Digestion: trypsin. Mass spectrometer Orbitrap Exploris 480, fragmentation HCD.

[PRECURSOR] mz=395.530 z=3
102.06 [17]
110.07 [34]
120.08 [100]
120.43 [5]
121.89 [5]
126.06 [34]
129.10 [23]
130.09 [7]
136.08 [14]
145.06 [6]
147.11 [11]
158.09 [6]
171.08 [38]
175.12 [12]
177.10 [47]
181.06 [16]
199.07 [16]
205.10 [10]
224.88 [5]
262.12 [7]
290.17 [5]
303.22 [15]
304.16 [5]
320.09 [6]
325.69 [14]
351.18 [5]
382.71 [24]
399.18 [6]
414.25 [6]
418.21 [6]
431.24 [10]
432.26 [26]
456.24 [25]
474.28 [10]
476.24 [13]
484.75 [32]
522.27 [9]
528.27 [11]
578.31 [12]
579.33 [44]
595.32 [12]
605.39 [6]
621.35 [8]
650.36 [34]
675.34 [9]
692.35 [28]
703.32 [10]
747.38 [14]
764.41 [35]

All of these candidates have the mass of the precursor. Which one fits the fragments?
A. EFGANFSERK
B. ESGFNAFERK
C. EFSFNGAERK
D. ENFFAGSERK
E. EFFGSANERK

It's B: ESGFNAFERK. A count of matched b and y ions gives 4 for A, 12 for B, 4 for C, 4 for D and 4 for E.

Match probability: 0.99
What each peak is:
a1 102.06
imm(F) 120.08
y1-H2O 129.10
y1-NH3 130.09
int. SG 145.06
y1 147.11
int. GF-CO 177.10
b2-H2O 199.07
int. GF 205.10
int. FN 262.12
y4^2 290.17
y2 303.22
y5^2 325.69
y6^2 382.71
y3-H2O 414.25
y3 432.26
y7^2 456.24
y8-NH3^2 476.24
y8^2 484.75
y9^2 528.27
y4 579.33
y5 650.36
y6-NH3 747.38
y6 764.41